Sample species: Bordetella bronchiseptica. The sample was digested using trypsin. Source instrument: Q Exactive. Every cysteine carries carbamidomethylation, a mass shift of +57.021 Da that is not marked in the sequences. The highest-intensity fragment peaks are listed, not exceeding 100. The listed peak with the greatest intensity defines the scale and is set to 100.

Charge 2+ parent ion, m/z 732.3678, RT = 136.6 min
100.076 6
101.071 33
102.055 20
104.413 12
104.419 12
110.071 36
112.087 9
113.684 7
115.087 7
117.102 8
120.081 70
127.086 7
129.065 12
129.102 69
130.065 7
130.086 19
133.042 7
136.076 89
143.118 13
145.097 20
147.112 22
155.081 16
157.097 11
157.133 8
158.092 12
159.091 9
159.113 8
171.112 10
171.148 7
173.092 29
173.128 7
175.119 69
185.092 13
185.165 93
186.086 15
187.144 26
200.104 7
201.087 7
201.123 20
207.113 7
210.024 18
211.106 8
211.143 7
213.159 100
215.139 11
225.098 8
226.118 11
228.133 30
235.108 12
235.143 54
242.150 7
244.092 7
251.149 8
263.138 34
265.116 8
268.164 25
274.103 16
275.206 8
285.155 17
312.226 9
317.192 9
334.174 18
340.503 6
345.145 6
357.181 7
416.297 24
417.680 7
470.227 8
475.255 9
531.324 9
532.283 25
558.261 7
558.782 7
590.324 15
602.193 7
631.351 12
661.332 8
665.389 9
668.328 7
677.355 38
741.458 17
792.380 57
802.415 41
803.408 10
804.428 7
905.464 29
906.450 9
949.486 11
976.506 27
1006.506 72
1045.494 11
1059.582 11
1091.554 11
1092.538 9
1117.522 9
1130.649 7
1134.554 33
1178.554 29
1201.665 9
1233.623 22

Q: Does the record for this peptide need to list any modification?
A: No, none to report.

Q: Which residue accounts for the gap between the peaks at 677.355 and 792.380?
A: The residue mass of aspartate (D) is 115.027, which matches the gap of 115.025.

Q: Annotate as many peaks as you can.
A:
- 175.119: y1
- 590.324: y6
- 677.355: y7
- 792.380: y8
- 905.464: y9
- 976.506: y10
- 1178.554: y12
- 173.092: b2
- 158.092: y1-NH3
- 155.081: b2-H2O
- 268.164: b3-H2O
- 470.227: b5-H2O
- 145.097: a2
- 112.087: imm(R-NH3)

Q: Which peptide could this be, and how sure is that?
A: ATLSDALDSGGSTLR - near certain
Likely also present: YVAAGFNPIDLKR (2+, m/z 732.40): b2 263.138, b3 334.174, y3 416.297, y4 531.324, y6 741.458, y11 1201.665